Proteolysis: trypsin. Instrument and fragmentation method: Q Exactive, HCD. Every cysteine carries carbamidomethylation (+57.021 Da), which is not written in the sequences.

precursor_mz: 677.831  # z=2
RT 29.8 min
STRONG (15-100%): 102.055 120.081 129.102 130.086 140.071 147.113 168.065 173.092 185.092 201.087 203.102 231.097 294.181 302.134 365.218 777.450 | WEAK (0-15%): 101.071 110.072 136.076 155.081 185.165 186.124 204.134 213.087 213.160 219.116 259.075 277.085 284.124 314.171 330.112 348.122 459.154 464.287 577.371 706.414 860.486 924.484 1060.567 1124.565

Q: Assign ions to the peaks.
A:
y1 +K: 147.113
y2 +F: 294.181
y3 +A: 365.218
y4 +V: 464.287
y5 +L: 577.371
y6 +E: 706.414
y7 +A: 777.450
y8 +M[+15.9949]: 924.484
y10 +AE: 1124.565
b2 +TE: 231.097
b3 +A: 302.134
y1-18: 129.102
y1-17: 130.086
y8-64: 860.486
y10-64: 1060.567
b2-18: 213.087
b3-18: 284.124
a2: 203.102
internal EA-28: 173.092
internal LV-28: 185.165
internal EA: 201.087
internal LV: 213.160
internal EM[+15.9949]-18: 259.075
internal EM[+15.9949]: 277.085
internal AEL: 314.171
internal AEM[+15.9949]-18: 330.112
internal AEM[+15.9949]: 348.122
imm. E: 102.055
imm. F: 120.081

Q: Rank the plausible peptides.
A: TEAEM[+15.9949]AELVAFK
How sure: high

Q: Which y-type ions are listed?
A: y1, y2, y3, y4, y5, y6, y7, y8 and y10.